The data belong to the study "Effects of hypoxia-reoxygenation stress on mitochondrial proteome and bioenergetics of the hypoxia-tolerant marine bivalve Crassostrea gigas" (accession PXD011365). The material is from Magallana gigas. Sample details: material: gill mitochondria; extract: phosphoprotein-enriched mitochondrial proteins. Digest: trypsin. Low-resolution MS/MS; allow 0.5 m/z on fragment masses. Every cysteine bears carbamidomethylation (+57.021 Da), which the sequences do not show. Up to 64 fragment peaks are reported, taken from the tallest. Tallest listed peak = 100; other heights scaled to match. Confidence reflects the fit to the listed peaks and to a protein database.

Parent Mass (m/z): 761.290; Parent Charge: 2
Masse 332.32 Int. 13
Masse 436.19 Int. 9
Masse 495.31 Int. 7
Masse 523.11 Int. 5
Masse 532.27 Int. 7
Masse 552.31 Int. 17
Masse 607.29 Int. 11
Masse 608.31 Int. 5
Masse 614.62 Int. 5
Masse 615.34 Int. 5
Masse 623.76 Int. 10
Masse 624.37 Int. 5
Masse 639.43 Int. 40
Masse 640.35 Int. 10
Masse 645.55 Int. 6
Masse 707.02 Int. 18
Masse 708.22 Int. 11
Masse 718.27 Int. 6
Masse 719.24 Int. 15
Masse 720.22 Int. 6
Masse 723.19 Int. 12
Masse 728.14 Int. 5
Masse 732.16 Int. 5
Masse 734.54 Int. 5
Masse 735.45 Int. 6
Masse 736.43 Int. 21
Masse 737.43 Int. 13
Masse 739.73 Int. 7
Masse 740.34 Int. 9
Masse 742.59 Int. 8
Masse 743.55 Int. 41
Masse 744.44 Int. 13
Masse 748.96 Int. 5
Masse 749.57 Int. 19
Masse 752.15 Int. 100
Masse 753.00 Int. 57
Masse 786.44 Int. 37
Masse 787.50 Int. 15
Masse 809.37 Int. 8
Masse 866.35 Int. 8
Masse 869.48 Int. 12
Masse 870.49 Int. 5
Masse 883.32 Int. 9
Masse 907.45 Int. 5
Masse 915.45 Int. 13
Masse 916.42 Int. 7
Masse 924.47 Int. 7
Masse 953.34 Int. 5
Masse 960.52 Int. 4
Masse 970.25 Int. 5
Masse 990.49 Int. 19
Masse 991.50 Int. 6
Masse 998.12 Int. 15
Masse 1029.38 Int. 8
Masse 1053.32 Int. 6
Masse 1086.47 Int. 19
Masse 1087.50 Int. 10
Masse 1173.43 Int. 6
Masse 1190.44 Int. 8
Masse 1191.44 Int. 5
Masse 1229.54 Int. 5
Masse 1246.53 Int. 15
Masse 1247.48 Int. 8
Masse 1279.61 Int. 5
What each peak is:
332.32 y_3 +GQK
495.31 y_4 +Y
552.31 y_5 +G
639.43 y_6 +S
786.44 y_7 +F
915.45 y_8 +E
1029.38 y_9 +N
1086.47 y_10 +G
1246.53 y_11 +C
623.76 y_11(2+)
436.19 b_3 +CDC
607.29 b_5 +GN
736.43 b_6 +E
883.32 b_7 +F
970.25 b_8 +S
1190.44 b_10 +GY
718.27 b_6-18
719.24 b_6-17
866.35 b_7-17
953.34 b_8-17
1173.43 b_10-17
752.15 precursor-18(2+)
608.31 b_5 13C
640.35 y_6 13C
720.22 b_6-17 13C
787.50 y_7 13C
916.42 y_8 13C
1087.50 y_10 13C
1191.44 b_10 13C
Likeliest peptide: CDCGNEFSGYGQK, 99%
Formula: C61H88N18O24S2
Theoretical neutral mass: 1520.5660 Da
Matched intensity: 54%
Protein: Uncharacterized protein (A0A8W8JQI7)
Location: 135-147
Organism: Magallana gigas
Order not shown by the fragments: C1-D2, G11-K13